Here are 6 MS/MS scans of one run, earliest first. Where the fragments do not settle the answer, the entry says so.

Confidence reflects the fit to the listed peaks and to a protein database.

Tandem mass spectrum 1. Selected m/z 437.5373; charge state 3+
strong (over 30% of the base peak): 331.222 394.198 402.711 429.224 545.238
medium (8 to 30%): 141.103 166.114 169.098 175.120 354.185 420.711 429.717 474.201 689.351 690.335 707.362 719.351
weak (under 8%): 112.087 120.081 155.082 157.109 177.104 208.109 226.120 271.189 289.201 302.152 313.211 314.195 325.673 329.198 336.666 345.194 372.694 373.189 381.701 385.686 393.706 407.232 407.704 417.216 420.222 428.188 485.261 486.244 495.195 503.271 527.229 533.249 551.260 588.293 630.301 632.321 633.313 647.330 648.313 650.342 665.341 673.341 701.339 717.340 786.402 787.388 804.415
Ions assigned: 175.12 [y1 +R], 329.20 [y3 +PG], 588.29 [y5 +MQ], 717.34 [y6 +E], 495.20 [b5], 157.11 [y1-H2O], 112.09 [imm(R-NH3)]
Possible identities:
* HAGNDVEMQPGR (confidence 0.90)
Cleavages seen: 5 of 11
Probable co-eluting peptide: APGFGDRR, 2+, precursor 438.23. Ions: 169.10 [b2], 226.12 [b3], 331.22 [y2], 373.19 [b4], 503.27 [y4], 545.24 [b6], 650.34 [y5], 701.34 [b7], 707.36 [y6], 804.42 [y7]

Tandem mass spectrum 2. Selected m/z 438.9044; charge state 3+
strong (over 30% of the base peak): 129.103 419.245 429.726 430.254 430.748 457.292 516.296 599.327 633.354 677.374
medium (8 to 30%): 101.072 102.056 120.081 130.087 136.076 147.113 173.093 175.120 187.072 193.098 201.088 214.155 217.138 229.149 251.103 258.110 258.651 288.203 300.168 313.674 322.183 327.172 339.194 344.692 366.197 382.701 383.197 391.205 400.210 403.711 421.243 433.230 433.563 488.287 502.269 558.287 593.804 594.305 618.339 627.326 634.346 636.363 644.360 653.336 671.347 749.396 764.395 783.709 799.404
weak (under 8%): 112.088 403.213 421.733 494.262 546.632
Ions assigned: 175.12 [y1 +R], 322.18 [y2 +F], 419.25 [y3 +P], 516.30 [y4 +P], 258.65 [y4^2+], 644.36 [y5 +Q], 671.35 [b6], 799.40 [b7 +Q], 400.21 [b7^2+], 627.33 [y5-NH3], 653.34 [b6-H2O], 327.17 [b6-H2O^2+], 391.21 [b7-H2O^2+], 433.23 [p-NH3^3+], 258.11 [int AEG], 101.07 [imm(Q)], 102.06 [imm(E)], 112.09 [imm(R-NH3)], 120.08 [imm(F)], 433.56 [p-NH3^3+ isotope]
Possible identities:
* RKAEGEQPPFR (confidence 0.95)
Cleavages seen: 5 of 10

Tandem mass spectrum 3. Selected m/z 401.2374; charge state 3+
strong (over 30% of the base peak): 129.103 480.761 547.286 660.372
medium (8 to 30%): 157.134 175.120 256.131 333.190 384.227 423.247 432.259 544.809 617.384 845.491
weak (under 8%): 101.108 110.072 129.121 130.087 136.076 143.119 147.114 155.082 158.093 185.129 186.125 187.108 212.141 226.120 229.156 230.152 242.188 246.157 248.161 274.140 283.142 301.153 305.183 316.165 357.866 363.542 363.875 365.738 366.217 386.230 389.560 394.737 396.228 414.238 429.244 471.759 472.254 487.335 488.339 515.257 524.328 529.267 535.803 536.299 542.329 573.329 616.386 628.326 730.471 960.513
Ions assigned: 175.12 [y1 +R], 246.16 [y2 +A], 333.19 [y3 +S], 432.26 [y4 +V], 547.29 [y5 +D], 660.37 [y6 +L], 394.74 [y7^2+ +K], 845.49 [y8 +G], 423.25 [y8^2+], 960.51 [y9 +D], 480.76 [y9^2+], 544.81 [y10^2+ +K], 363.54 [y10^3+], 242.19 [b2 +LK], 414.24 [b4 +DG], 542.33 [b5 +K], 158.09 [y1-NH3], 316.17 [y3-NH3], 471.76 [y9-H2O^2+], 535.80 [y10-H2O^2+], 536.30 [y10-NH3^2+], 396.23 [b4-H2O], 186.13 [int GK], 187.11 [int VS], 301.15 [int KDG], 429.24 [int KDGK], 101.11 [imm(K)], 363.88 [y10^3+ isotope]
Possible identities:
* LKDGKLDVSAR (confidence 0.99)
Cleavages seen: 10 of 10

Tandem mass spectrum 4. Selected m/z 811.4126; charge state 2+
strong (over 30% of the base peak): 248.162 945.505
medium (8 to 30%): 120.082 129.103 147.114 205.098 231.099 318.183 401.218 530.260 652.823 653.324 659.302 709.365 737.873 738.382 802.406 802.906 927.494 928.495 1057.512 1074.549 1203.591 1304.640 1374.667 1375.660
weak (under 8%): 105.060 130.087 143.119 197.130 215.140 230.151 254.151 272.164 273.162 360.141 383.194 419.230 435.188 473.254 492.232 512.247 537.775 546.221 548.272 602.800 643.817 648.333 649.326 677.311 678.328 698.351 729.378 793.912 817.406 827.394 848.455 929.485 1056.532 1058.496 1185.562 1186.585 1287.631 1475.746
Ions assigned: 147.11 [y1 +K], 248.16 [y2 +T], 492.23 [y4 +ED], 648.33 [y5 +R], 848.46 [y7 +SL], 945.51 [y8 +P], 473.25 [y8^2+], 1074.55 [y9 +E], 537.78 [y9^2+], 1203.59 [y10 +E], 1304.64 [y11 +T], 652.82 [y11^2+], 709.37 [y12^2+ +L], 737.87 [y13^2+ +G], 205.10 [b2 +FG], 318.18 [b3 +L], 419.23 [b4 +T], 548.27 [b5 +E], 677.31 [b6 +E], 1374.67 [b12], 129.10 [y1-H2O], 130.09 [y1-NH3], 230.15 [y2-H2O], 927.49 [y8-H2O], 1056.53 [y9-H2O], 1057.51 [y9-NH3], 643.82 [y11-H2O^2+], 401.22 [b4-H2O], 530.26 [b5-H2O], 659.30 [b6-H2O], 649.33 [a6], 802.41 [p-H2O^2+], 197.13 [int LT-H2O], 215.14 [int LT], 231.10 [int TE], 254.15 [int GLT-H2O], 272.16 [int GLT], 360.14 [int TEE], 698.35 [int PSLRED], 120.08 [imm(F)], 653.32 [y11^2+ isotope], 802.91 [p-H2O^2+ isotope], 928.50 [y8-H2O isotope], 1375.66 [b12 isotope]
Possible identities:
* FGLTEEPSLREDTK (confidence 0.99)
Cleavages seen: 11 of 13

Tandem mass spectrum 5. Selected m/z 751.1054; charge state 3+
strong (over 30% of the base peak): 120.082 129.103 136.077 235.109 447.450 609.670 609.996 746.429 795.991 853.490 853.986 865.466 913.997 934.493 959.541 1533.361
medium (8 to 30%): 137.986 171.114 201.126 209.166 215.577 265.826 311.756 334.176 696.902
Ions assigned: 746.43 [y14^2+], 853.49 [y16^2+ +DV], 959.54 [y18^2+ +VL], 235.11 [b2 +AY], 334.18 [b3 +V], 129.10 [y1-H2O], 201.13 [y2-NH3], 136.08 [imm(Y)], 853.99 [y16^2+ isotope]
Possible identities:
* AYVVLDVPPRLEQALGQALAK (confidence 0.60)

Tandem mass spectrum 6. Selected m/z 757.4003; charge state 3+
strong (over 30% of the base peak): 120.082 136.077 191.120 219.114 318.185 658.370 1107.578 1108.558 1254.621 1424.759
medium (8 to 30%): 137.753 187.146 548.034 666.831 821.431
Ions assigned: 658.37 [y6], 821.43 [y7 +Y], 1107.58 [y10 +TNA], 1254.62 [y11 +F], 1424.76 [y13 +GI], 219.11 [b2 +AF], 318.19 [b3 +V], 191.12 [a2], 120.08 [imm(F)], 136.08 [imm(Y)]
Possible identities:
* AFVETGQLGIFTNAYFLGGHK (confidence 0.90)
Cleavages seen: 7 of 20

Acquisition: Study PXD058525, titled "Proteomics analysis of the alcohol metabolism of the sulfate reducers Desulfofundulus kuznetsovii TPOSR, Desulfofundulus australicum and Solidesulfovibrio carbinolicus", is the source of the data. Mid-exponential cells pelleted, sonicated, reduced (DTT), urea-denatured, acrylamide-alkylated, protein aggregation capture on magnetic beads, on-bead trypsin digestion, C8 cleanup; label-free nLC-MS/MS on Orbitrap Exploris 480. Recorded for this sample: material: cells; genotype: wild type; treatment: electron donor: methanol; dose: 20 mM; medium: sulfate basal medium with cobalt and vitamin B12; time: mid-exponential phase. The digestion used trypsin. Instrument: Orbitrap Exploris 480, HCD.